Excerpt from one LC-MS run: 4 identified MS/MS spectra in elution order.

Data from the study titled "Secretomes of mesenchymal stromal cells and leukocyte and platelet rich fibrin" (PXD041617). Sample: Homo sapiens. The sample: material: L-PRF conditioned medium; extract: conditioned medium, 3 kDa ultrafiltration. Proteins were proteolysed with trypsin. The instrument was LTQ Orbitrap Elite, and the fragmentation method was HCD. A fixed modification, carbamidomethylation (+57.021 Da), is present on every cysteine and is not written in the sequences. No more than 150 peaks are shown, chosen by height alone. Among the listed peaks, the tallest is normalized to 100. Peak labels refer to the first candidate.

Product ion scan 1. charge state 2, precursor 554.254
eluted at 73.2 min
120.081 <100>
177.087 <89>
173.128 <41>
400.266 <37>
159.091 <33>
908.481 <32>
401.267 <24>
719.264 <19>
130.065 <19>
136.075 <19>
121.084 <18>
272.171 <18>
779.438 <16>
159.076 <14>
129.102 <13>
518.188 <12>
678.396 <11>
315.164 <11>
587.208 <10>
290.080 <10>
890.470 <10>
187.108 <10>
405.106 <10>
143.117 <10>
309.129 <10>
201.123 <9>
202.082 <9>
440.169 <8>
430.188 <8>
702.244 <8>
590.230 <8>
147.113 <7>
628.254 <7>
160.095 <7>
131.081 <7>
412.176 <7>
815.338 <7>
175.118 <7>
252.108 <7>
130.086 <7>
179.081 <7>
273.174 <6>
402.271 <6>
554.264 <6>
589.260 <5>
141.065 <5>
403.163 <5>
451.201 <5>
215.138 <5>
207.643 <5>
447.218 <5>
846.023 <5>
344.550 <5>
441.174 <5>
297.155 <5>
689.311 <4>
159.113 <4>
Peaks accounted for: 177.087 = y2+, 202.082 = b2+, 315.164 = b3+, 430.188 = b4+, 590.230 = b5+, 719.264 = b6+, 159.076 = y2-H2O+, 297.155 = b3-H2O+, 412.176 = b4-H2O+, 702.244 = b6-NH3+, 815.338 = b7-NH3+, 403.163 = int CEI, 405.106 = int DCE, 518.188 = int LDCE
Proposed sequence: NSLDCEIVSA
Assignment confidence: very high
Other possibilities: -

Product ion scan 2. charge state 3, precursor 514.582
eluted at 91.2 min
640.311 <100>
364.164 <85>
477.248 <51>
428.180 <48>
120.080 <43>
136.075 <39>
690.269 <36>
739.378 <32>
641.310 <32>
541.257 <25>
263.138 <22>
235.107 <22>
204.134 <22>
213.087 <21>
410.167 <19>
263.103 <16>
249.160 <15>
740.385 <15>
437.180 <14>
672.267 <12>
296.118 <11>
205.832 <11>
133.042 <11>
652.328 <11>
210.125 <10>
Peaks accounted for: 204.134 = y2+, 364.164 = y3+, 477.248 = y4+, 640.311 = y5+, 739.378 = y6+, 263.103 = b2+, 690.269 = b6+, 672.267 = b6-H2O+, 235.107 = a2+, 213.087 = int DP, 263.138 = int VY, 428.180 = int PDTN, 541.257 = int PDTNI, 120.080 = Imm-F, 133.042 = Imm-C(cam), 136.075 = Imm-Y, 641.310 = y5+ M+1, 740.385 = y6+ M+1
Proposed sequence: FDPDTNIVYLCGK
Assignment confidence: very high
Other possibilities: -

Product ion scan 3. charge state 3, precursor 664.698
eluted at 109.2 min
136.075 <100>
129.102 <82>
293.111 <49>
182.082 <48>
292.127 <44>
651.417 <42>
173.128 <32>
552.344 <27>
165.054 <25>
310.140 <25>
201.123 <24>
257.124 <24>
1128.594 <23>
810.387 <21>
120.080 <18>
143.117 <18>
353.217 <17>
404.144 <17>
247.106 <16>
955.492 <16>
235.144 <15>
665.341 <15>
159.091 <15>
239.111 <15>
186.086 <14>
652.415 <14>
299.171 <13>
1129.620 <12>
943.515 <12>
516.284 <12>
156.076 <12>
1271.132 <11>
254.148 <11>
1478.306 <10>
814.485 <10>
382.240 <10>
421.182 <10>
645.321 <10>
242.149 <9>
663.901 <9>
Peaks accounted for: 182.082 = y1+, 310.140 = y2+, 552.344 = b6+, 651.417 = b7+, 814.485 = b8+, 943.515 = b9+, 1128.594 = b11+, 292.127 = y2-H2O+, 293.111 = y2-NH3+, 143.117 = a2+, 173.128 = int IS-CO, 186.086 = int GQ, 201.123 = int IS, 242.149 = int QL, 254.148 = int PGV, 257.124 = int QQ, 299.171 = int GQL, 353.217 = int PGVV, 516.284 = int PGVVY, 645.321 = int PGVVYE, 136.075 = Imm-Y, 652.415 = b7+ M+1
Proposed sequence: GLKPGVVYEGQLISIQQY
Assignment confidence: high
Other possibilities: -

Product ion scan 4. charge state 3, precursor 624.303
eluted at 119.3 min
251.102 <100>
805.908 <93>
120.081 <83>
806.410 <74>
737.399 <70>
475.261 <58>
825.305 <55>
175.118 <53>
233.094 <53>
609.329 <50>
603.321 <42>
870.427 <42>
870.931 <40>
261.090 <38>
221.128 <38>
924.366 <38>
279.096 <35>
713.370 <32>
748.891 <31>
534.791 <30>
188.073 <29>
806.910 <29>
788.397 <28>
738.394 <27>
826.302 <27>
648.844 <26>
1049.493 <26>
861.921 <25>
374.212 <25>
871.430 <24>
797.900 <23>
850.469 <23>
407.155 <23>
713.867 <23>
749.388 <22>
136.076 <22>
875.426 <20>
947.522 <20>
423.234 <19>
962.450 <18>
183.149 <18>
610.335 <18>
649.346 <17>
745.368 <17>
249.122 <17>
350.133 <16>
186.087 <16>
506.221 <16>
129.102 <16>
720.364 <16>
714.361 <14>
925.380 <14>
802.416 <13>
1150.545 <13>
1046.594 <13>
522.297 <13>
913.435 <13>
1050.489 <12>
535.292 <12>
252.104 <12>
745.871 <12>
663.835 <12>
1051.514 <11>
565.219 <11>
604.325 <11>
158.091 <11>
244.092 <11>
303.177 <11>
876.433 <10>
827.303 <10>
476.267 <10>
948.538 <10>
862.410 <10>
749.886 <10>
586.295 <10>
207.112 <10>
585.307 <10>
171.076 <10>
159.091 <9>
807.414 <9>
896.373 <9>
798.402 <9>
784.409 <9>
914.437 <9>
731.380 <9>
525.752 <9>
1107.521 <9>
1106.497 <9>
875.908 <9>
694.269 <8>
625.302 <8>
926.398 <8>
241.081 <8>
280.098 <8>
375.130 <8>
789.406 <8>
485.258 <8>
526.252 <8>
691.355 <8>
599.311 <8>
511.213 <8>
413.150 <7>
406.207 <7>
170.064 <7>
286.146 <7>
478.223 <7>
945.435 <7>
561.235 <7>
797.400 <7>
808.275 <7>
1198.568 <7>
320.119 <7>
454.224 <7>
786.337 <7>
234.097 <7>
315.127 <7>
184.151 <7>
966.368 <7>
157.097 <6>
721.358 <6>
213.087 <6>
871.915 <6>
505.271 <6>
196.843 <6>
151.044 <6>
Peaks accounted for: 175.118 = y1+, 423.234 = y3+, 522.297 = y4+, 609.329 = y5+, 737.399 = y6+, 850.469 = y7+, 947.522 = y8+, 1046.594 = y9+, 648.844 = y11++, 713.370 = y12++, 748.891 = y13++, 805.908 = y14++, 870.427 = y15++, 261.090 = b2+, 375.130 = b3+, 825.305 = b7+, 924.366 = b8+, 158.091 = y1-NH3+, 406.207 = y3-NH3+, 505.271 = y4-NH3+, 720.364 = y6-NH3+, 797.400 = y14-NH3++, 861.921 = y15-NH3++, 808.275 = b7-NH3+, 233.094 = a2+, 896.373 = a8+, 186.087 = int NA, 221.128 = int FT-CO, 244.092 = int EN, 249.122 = int FT, 315.127 = int ENA, 120.081 = Imm-F, 234.097 = a2+ M+1, 610.335 = y5+ M+1, 649.346 = y11++ M+1, 713.867 = y12++ M+1, 749.388 = y13++ M+1, 749.886 = y13++ M+2, 806.410 = y14++ M+1, 806.910 = y14++ M+2, 807.414 = y14++ M+3, 826.302 = b7+ M+1, 827.303 = b7+ M+2, 870.931 = y15++ M+1, 871.430 = y15++ M+2
Proposed sequence: MENAELDVPIQSVFTR + a sodium ion in place of a proton (+21.982 Da) (site open)
Assignment confidence: high
Other possibilities: -